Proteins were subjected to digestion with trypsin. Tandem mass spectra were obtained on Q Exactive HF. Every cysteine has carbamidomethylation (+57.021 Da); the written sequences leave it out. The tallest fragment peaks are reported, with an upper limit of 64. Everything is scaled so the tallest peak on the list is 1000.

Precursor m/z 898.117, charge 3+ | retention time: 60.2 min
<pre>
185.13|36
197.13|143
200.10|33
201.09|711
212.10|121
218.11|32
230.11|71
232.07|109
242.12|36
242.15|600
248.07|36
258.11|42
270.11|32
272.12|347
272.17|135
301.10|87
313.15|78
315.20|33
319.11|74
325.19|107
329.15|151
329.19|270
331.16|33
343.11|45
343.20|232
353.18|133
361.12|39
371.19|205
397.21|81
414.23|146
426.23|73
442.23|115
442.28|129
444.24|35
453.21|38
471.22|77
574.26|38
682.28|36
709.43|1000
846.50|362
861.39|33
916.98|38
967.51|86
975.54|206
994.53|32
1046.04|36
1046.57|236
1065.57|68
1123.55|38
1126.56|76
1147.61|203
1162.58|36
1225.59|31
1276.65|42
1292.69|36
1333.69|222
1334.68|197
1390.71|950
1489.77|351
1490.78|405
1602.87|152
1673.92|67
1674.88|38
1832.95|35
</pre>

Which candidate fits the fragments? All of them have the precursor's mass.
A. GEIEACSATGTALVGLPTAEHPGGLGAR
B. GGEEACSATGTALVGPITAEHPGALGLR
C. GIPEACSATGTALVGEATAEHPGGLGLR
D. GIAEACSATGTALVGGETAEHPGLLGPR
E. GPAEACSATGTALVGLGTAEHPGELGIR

GIAEACSATGTALVGGETAEHPGLLGPR, labeled D.

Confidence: very high
Peak assignments: 709.43 -> y7 | 1390.71 -> y14 | 201.09 -> AE internal | 242.15 -> b3 | 1490.78 -> y15 13C | 846.50 -> y8 | 1489.77 -> y15 | 272.12 -> AEA internal | 329.19 -> y3 | 1046.57 -> y10 | 343.20 -> a4 | 1333.69 -> y13 | 975.54 -> y9 | 371.19 -> b4 | 1147.61 -> y11 | 1602.87 -> y16 | 272.17 -> y2 | 353.18 -> b4-18 | 442.28 -> y4 | 212.10 -> ATG-18 internal | 442.23 -> b5 | 232.07 -> AC internal | 301.10 -> ACS-18 internal | 319.11 -> ACS internal | 230.11 -> ATG internal | 1673.92 -> y17 | 343.11 -> EAC-18 internal | 1276.65 -> y12 | 361.12 -> EAC internal | 1046.04 -> y22^2 | 248.07 -> CS internal | 185.13 -> IA internal | 861.39 -> b9